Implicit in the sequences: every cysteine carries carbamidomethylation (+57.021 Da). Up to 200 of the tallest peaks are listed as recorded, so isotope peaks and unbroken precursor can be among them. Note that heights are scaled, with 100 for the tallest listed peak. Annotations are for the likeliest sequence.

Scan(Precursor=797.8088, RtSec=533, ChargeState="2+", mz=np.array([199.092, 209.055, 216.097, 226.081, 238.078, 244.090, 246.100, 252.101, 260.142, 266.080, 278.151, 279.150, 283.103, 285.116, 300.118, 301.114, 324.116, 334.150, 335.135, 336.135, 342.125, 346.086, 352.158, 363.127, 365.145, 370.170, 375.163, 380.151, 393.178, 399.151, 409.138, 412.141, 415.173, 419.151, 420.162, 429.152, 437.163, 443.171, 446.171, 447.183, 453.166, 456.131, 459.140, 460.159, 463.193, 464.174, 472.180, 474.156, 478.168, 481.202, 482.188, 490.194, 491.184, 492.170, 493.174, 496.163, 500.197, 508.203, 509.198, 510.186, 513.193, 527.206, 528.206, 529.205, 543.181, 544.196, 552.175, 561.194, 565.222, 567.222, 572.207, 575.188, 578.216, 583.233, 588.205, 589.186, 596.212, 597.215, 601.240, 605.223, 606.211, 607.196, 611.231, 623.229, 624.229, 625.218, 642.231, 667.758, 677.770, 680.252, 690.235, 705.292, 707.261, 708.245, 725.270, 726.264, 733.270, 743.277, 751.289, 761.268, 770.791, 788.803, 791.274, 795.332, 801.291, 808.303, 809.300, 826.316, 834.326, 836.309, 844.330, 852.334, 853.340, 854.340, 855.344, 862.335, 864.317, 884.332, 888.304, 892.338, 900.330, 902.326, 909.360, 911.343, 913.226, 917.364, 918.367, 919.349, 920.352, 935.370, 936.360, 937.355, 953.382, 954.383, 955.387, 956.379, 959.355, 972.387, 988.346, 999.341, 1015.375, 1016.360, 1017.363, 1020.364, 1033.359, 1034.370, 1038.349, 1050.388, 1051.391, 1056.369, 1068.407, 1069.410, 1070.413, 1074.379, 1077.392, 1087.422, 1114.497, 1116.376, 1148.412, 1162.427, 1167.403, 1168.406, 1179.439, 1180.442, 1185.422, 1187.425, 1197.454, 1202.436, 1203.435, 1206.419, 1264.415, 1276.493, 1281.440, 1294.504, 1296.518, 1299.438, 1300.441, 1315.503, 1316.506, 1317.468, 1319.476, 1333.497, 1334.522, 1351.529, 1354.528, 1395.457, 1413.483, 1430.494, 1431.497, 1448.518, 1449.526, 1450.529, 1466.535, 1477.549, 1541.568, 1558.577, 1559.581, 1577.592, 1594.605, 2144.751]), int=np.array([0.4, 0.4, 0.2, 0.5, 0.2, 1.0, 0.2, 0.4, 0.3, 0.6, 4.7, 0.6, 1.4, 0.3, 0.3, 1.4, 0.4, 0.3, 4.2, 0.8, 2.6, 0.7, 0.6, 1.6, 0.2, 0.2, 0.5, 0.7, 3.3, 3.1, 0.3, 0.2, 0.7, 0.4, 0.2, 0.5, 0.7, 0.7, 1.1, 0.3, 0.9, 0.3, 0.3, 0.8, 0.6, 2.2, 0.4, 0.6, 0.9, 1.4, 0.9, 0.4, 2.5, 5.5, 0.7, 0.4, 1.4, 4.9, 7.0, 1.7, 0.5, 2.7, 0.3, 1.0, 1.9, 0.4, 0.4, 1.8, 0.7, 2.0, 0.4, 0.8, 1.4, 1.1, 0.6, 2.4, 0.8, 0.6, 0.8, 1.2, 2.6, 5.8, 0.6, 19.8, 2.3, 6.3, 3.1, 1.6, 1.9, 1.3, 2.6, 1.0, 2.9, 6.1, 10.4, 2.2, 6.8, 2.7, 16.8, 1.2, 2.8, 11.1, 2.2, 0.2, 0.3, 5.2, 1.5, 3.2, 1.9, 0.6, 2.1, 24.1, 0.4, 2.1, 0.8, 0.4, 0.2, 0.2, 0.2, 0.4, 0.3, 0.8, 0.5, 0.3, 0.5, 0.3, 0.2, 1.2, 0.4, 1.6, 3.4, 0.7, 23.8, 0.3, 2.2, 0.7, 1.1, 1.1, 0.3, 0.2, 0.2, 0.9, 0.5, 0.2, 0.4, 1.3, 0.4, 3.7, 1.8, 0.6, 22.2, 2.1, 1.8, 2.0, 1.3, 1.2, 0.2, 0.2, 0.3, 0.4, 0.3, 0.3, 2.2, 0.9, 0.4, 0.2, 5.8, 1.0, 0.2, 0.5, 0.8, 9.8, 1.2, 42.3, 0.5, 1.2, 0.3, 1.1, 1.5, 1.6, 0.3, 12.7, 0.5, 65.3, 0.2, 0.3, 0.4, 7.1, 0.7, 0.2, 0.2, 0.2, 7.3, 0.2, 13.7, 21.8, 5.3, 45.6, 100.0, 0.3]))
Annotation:
216.097	a2
226.081	b2-H2O
244.090	b2
260.142	y2-H2O
278.151	y2
283.103	b3-H2O
301.114	b3
324.116	int. PED-H2O
342.125	int. PED
346.086	int. DDD
375.163	y3-H2O
380.151	b4-H2O
393.178	y3
399.151	int. GPED
490.194	y4-H2O
491.184	y4-NH3
508.203	y4
509.198	b5-H2O
510.186	b5-NH3
527.206	b5
528.206	b5 isotope
605.223	y5-H2O
606.211	y5-NH3
623.229	y5
624.229	y5 isotope
642.231	b6
667.758	y12-NH3++
725.270	b7-H2O
726.264	b7-NH3
733.270	y6-H2O
743.277	b7
751.289	y6
788.803	prec-H2O++
826.316	b8-H2O
834.326	y7-H2O
844.330	b8
852.334	y7
853.340	y7 isotope
935.370	y8-H2O
936.360	y8-NH3
937.355	y8-NH3 isotope
953.382	y8
954.383	y8 isotope
972.387	b9
1050.388	y9-H2O
1051.391	y9-H2O isotope
1068.407	y9
1069.410	y9 isotope
1070.413	y9 2nd isotope
1087.422	b10
1179.439	y10-H2O
1180.442	y10-H2O isotope
1185.422	b11-NH3
1197.454	y10
1202.436	b11
1203.435	b11 isotope
1276.493	y11-H2O
1294.504	y11
1299.438	b12-H2O
1300.441	b12-H2O isotope
1317.468	b12
1333.497	y12-H2O
1351.529	y12
1430.494	b13-H2O
1431.497	b13-H2O isotope
1448.518	b13
1449.526	b13 isotope
1450.529	b13 2nd isotope
1594.605	prec
Call: ENGPEDTTQDDDMK
Confidence: firm, 99%
Calculated mass: 1593.6101 Da
Mass error: -4.4 ppm
Bonds covered: 12 of 13
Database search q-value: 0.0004
Order not fixed by the main ion series: E1-N2

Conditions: Digested with trypsin. Instrument | timsTOF Pro.